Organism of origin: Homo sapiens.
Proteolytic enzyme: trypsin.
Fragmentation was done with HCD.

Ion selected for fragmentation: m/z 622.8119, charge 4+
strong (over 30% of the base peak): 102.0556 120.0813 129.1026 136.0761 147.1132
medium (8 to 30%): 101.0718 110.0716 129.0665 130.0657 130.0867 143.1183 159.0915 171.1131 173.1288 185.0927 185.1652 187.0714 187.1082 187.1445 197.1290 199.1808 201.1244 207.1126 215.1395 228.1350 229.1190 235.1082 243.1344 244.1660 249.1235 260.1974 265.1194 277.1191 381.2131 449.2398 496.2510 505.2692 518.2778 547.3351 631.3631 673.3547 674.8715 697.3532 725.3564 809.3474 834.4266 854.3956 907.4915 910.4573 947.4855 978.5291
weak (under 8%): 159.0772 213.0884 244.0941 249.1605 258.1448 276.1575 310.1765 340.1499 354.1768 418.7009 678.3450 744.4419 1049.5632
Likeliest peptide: EIDRQTEQFEYAAYIIHAYK
Assignment confidence: 0.99
Modified residues: none | Molecular formula: C114H166N28O35 | Backbone bonds with an ion: 10 of 19 | From protein: Toll-like receptor 3 (TLR3, O15455) | Organism: Homo sapiens
Fragment matches: 136.0761 [imm(Y)], 120.0813 [imm(F)], 129.1026 [y1-H2O], 147.1132 [y1], 102.0556 [a1], 130.0867 [y1-NH3], 110.0716 [imm(H)], 215.1395 [a2], 201.1244 [internal-ID-CO], 101.0718 [imm(Q)], 631.3631 [y5], 518.2778 [y4], 277.1191 [internal-FE], 229.1190 [internal-ID], 235.1082 [internal-YA], 381.2131 [y3], 907.4915 [y7], 249.1235 [b4-NH3^2+], 978.5291 [y8], 496.2510 [b4-H2O], 854.3956 [b7-H2O], 243.1344 [b2], 207.1126 [internal-YA-CO], 725.3564 [b6-H2O], 1049.5632 [y9], 310.1765 [y2], 744.4419 [y6], 340.1499 [b3-H2O]